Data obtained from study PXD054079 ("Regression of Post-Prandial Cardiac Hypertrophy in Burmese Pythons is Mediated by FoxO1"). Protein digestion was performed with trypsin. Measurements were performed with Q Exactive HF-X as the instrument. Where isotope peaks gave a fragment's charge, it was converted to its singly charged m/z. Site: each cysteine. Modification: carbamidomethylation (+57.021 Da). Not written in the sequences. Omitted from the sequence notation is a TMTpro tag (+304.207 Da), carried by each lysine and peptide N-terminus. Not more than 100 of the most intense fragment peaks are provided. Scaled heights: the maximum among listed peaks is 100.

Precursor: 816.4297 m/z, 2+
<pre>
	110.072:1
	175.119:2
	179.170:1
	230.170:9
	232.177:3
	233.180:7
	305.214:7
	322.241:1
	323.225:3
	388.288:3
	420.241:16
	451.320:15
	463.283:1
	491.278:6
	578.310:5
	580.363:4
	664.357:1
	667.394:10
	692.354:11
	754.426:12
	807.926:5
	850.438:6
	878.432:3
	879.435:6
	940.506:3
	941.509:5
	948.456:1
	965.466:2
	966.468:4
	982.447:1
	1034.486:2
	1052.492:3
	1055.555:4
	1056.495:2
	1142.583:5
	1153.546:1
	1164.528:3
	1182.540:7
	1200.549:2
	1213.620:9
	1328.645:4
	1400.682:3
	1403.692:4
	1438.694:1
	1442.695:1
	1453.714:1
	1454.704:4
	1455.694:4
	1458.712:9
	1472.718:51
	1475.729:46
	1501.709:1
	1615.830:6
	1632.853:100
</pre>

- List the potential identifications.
  DASNWSSEK [99%]

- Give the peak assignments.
  whole tag 305.214
b1 420.241
y1 451.320
a2 463.283
b2 491.278
b3 578.310
y2 580.363
a4 664.357
y3 667.394
b4 692.354
y4 754.426
a5 850.438
b5 878.432
y5 940.506
b6 965.466
b7-18 1034.486
b7 1052.492